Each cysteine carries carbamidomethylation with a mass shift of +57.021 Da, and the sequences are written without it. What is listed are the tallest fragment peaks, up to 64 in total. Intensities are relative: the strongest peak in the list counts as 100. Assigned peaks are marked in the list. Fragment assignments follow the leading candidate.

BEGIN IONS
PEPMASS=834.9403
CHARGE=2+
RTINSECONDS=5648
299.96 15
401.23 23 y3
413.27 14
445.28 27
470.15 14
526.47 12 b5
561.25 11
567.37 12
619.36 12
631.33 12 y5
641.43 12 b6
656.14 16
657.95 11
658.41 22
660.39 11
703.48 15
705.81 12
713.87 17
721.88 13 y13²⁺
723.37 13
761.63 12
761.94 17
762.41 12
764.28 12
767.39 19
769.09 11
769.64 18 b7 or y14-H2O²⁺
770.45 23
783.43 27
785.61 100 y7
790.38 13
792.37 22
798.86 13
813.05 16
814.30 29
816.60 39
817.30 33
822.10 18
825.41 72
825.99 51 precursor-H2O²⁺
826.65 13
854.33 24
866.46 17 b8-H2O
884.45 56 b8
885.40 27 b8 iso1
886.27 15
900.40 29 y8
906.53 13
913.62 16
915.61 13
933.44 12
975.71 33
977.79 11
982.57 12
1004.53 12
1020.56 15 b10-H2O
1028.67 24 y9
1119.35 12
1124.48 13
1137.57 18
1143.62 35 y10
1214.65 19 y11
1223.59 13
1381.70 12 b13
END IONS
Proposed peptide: ILLDADQDPGTELLR
Conf.: confident
Chemical formula: C72H121N19O26
Share of listed intensity explained: 36%
Source protein: Uncharacterized protein (AB1Y20_023535, A0AB34JGN1)
Species: Prymnesium parvum
Observed mass: 1667.866 Da
Order not fixed by the main ion series: L3-D4, P9-G10, T11-E12, L14-R15

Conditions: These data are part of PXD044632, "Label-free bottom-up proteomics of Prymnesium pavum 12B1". Origin (species): Prymnesium parvum. Sample details: strain: 12B1; material: lyophilized cell pellet; extract: tryptic peptides (urea/SDS lysate). Protease: trypsin. Acquisition details: instrument Orbitrap Fusion, fragmentation CID. Expect fragment mass errors of up to 0.5 m/z.